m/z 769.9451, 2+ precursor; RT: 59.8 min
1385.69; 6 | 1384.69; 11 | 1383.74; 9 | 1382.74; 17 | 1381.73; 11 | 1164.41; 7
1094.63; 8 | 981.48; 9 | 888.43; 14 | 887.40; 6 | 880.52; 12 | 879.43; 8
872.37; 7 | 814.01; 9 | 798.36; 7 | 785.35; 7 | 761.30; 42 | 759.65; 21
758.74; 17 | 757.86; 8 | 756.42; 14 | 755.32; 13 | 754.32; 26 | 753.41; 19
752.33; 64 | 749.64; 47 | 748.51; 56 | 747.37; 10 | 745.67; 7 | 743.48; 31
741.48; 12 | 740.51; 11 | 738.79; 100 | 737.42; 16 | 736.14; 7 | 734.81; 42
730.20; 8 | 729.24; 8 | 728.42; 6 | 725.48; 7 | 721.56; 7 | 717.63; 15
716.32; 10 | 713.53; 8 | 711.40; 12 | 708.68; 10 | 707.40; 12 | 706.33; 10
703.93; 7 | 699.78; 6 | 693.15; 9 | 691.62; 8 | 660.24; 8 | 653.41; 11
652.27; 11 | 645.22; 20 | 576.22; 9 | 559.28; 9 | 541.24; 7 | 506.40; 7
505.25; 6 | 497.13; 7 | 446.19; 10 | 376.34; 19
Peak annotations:
376.34 y1
446.19 b2
505.25 y2
541.24 b3-H2O
559.28 b3
652.27 y3
660.24 b4
717.63 b5
761.30 p-H2O++
879.43 y5
887.40 b6
Matches: {"(+229.16)-SELTGK(+42.01)FEK(+229.16)": "90%"}
Modifications: a TMT 6/10/11-plex tag on the N-terminus, acetylation on K6 and a TMT 6/10/11-plex tag on K9 | Formula: C64[13C]8H117N13[15N]2O21 | Calculated mass: 1537.8758 Da | Backbone bonds with an ion: 7 of 8 | Protein: Annexin A5 (ANXA5, P08758) | Location: 71-79 | Organism: Homo sapiens | Observed mass: 1537.876 Da | Residues whose order the peaks leave open: S1-E2

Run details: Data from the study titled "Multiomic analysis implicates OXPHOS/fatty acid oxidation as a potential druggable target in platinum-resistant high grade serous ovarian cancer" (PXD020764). In terms of species, the sample is from Homo sapiens. Sample conditions: material: cells; health: high grade serous ovarian cancer; extract: acetyl-lysine peptide enrichment (acetylome); multiplexed conditions: cell line pairs (platinum-sensitive and resistant), carboplatin 8 h, 24 h or vehicle, plus bridge channel. Cleavage enzyme: trypsin. Setup: Orbitrap Fusion, CID. The fragment scans are low resolution (about ±0.5 m/z).